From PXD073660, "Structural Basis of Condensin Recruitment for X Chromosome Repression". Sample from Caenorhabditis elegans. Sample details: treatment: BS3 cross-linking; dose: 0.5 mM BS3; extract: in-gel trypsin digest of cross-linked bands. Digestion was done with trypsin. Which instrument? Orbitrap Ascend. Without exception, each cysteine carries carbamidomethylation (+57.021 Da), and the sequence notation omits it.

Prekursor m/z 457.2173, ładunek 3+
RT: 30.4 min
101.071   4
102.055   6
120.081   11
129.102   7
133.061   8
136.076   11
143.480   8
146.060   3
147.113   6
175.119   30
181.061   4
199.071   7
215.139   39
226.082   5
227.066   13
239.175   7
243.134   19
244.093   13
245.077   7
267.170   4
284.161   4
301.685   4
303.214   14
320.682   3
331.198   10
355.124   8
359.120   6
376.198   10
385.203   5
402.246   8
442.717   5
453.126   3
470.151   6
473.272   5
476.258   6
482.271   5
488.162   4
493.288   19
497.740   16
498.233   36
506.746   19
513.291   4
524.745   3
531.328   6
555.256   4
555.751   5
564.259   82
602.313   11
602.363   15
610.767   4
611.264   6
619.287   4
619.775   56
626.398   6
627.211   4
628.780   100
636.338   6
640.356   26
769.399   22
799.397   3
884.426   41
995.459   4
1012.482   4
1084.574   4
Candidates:
1. IEDQDEFW[+3.9949]KR (strong, 90%)
Theoretical neutral mass: 1368.6310 Da | Error: -0.7 ppm | Matched intensity: 76% | Cleavages seen: 9 of 9 | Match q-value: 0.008 | Species: Caenorhabditis elegans
Fragment ions: y1 = 175.119, y2 = 303.214, y3 = 493.288, y4 = 640.356, y4^2 = 320.682, y5 = 769.399, y5^2 = 385.203, y6 = 884.426, y6^2 = 442.717, y7 = 1012.482, y7^2 = 506.746, y8^2 = 564.259, y9^2 = 628.780, b2 = 243.134, y3-NH3 = 476.258, y5-H2O^2 = 376.198, y7-NH3 = 995.459, y7-H2O^2 = 497.740, y7-NH3^2 = 498.233, y8-H2O^2 = 555.256, y8-NH3^2 = 555.751, y9-H2O^2 = 619.775, a2 = 215.139, int. ED-H2O = 227.066, int. DQ = 244.093, int. ED = 245.077, int. DQD = 359.120, int. EDQD = 488.162, immonium Q = 101.071, immonium E = 102.055, immonium F = 120.081